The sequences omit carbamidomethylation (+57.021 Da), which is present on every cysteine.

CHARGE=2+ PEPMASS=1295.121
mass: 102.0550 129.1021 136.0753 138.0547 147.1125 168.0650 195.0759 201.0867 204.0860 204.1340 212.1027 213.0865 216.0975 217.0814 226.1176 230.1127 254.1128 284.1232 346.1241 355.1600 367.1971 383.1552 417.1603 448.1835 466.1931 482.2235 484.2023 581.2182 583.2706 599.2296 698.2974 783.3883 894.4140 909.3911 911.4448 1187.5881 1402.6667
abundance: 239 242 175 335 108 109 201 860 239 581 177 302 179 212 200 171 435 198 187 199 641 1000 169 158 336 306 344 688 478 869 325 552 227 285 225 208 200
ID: [-17.0265]-QAAETDVQTLFSQYLQSLTDYGK (confidence 99%)
Modified residues: cyclisation to pyroglutamate on the N-terminus | Matched intensity: 86% | Backbone bonds with an ion: 13 of 22 | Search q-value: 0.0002 | Source protein: Apolipoprotein A-II (Apoa2, P04638) | Protein's organism: Rattus norvegicus | Observed mass: 2588.227 Da
Fragment assignments: 147.11 y1, 204.13 y2, 367.20 y3, 482.22 y4, 583.27 y5, 783.39 y7, 911.44 y8, 1187.59 y10, 254.11 b3, 383.16 b4, 484.20 b5, 599.23 b6, 698.30 b7, 129.10 y1-H2O, 894.41 y8-NH3, 466.19 b5-H2O, 581.22 b6-H2O, 909.39 b9-H2O, 226.12 a3, 355.16 a4, 201.09 AE internal, 212.10 QT-H2O internal, 216.10 SQ internal, 217.08 TD internal, 230.11 QT internal, 346.12 ETD internal, 417.16 AETD internal, 102.06 imm. E, 136.08 imm. Y

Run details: Sample: Rattus norvegicus. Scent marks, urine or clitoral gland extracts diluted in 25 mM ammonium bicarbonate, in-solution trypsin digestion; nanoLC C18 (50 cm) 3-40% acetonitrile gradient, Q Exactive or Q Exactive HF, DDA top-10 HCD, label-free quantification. The sample: method: nanoLC-MS/MS, data-dependent acquisition, label-free. Proteins were proteolysed with trypsin.